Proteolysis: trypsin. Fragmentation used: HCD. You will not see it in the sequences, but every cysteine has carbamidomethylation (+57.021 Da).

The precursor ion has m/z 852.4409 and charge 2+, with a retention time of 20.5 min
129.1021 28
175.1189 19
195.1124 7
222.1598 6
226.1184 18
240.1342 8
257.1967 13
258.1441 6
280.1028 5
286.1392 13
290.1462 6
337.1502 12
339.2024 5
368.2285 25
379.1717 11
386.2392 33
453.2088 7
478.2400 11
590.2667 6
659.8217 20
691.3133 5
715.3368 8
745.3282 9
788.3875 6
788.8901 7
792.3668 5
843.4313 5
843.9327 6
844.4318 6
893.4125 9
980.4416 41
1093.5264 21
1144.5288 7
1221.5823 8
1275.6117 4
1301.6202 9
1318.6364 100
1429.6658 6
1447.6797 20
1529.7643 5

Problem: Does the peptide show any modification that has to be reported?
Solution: Yes (deamidation on N13).

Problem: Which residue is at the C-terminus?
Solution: R, arginine.

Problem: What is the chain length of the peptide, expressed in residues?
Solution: Residues: 14.

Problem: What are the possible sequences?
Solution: KKEPQISTTTHYN(+0.98)R (very high, 99%)

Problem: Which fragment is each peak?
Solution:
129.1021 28 ?
175.1189 19 y1
195.1124 7 ?
222.1598 6 ?
226.1184 18 internal-PQ
240.1342 8 internal-KE-18
257.1967 13 b2
258.1441 6 internal-KE
280.1028 5 ?
286.1392 13 ?
290.1462 6 y2
337.1502 12 ?
339.2024 5 internal-PQI
368.2285 25 b3-18
379.1717 11 ?
386.2392 33 b3
453.2088 7 y3
478.2400 11 ?
590.2667 6 y4
659.8217 20 y11^2
691.3133 5 y5
715.3368 8 y12-18^2
745.3282 9 ?
788.3875 6 y13^2
788.8901 7 y13^2 13C
792.3668 5 y6
843.4313 5 prec-18^2
843.9327 6 prec-17^2
844.4318 6 prec-17^2 13C
893.4125 9 y7
980.4416 41 y8
1093.5264 21 y9
1144.5288 7 ?
1221.5823 8 y10
1275.6117 4 ?
1301.6202 9 y11-17
1318.6364 100 y11
1429.6658 6 y12-18
1447.6797 20 y12
1529.7643 5 b13